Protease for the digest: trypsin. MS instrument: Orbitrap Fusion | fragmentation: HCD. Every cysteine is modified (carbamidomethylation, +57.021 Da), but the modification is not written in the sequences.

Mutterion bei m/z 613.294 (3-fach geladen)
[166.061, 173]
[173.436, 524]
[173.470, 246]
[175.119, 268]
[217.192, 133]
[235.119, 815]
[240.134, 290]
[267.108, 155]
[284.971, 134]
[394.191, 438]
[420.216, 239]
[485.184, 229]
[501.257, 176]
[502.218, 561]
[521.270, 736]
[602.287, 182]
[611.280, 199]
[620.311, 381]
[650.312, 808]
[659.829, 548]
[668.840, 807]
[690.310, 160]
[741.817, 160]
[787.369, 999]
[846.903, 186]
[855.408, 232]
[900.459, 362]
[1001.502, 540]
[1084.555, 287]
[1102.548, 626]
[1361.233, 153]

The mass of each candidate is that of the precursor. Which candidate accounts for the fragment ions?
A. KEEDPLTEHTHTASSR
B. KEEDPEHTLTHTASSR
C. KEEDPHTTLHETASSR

It's C: KEEDPHTTLHETASSR. Compare the matched b and y ions: 6 for A, 6 for B and 13 for C.

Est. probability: 99%
Explained peaks:
175.119	y1 +R
420.216	y4 +ASS
521.270	y5 +T
650.312	y6 +E
787.369	y7 +H
394.191	y7²⁺
900.459	y8 +L
1001.502	y9 +T
501.257	y9²⁺
1102.548	y10 +T
620.311	y11²⁺ +H
668.840	y12²⁺ +P
502.218	b4
1084.555	y10-H2O
659.829	y12-H2O²⁺
240.134	b2-H2O
485.184	b4-NH3
235.119	PH internal
267.108	HE internal